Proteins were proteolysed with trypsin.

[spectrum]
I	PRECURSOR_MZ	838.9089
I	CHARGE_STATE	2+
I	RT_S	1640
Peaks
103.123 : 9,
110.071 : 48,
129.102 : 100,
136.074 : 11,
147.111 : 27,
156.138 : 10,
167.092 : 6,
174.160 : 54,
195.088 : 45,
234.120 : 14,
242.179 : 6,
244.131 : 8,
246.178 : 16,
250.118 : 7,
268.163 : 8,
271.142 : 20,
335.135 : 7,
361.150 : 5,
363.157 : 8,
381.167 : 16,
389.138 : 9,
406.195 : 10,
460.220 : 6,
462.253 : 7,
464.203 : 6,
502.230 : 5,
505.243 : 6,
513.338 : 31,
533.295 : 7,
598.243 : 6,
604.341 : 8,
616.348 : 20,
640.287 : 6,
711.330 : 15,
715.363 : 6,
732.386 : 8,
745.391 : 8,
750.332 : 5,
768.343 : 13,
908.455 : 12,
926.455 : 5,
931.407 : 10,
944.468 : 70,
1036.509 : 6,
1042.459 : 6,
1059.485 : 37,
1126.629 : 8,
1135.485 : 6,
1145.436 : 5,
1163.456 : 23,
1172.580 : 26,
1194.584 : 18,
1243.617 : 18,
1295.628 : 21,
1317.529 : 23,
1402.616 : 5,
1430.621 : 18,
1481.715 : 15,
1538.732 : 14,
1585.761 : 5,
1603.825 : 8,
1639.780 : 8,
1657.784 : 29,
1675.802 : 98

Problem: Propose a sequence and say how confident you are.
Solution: VGNYALDPDQAAIDSK (almost certain)

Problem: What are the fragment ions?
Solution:
129.102  a2
136.074  immonium Y
147.111  y1
271.142  b3
335.135  int GNY
462.253  y4
505.243  b5
533.295  y5
604.341  y6
715.363  y7-17
732.386  y7
926.455  y9-18
944.468  y9
1042.459  y10-17
1059.485  y10
1172.580  y11
1243.617  y12

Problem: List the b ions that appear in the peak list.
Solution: b3 and b5.

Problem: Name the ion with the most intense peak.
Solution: m/z: 129.102 | Ion: a2 | Description: the first 2 residues (VG), charge 1+, minus CO